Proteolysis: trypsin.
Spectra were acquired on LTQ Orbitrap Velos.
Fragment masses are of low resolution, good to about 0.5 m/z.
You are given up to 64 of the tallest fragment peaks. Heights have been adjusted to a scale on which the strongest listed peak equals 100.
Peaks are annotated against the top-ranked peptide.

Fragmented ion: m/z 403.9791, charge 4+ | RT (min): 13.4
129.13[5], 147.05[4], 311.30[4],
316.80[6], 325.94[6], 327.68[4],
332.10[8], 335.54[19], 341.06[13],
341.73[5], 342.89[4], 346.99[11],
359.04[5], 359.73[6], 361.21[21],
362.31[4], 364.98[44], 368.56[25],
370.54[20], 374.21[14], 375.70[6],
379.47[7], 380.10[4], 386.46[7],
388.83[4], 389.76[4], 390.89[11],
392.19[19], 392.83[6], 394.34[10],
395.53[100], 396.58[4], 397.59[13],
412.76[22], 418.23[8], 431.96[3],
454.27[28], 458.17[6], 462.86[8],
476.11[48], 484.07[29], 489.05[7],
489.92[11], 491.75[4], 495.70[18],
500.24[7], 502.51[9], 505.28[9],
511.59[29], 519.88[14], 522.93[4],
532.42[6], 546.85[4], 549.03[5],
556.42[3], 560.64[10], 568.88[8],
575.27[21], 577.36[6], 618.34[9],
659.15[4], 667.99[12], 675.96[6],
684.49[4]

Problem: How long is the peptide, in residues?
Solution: A total of 14 residues.

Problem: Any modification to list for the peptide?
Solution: No reportable modification.

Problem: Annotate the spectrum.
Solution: 147.05 (y1+), 346.99 (b9+++), 361.21 (y3+), 362.31 (y3+ M+1), 476.11 (y4+), 495.70 (y13+++), 500.24 (y9++), 519.88 (b9++), 575.27 (y5+)

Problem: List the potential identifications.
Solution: KLKEDKAPQVDVDK [almost certain]

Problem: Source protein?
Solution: Glycine--tRNA ligase (GARS1, P41250), residues 80 to 93.

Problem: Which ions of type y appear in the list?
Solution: y1, y3, y4, y5, y9 and y13.

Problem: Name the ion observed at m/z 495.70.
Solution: At m/z 495.70 the ion is y13+++, which denotes the last 13 residues (LKEDKAPQVDVDK), charge 3+.

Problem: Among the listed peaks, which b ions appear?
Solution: b9.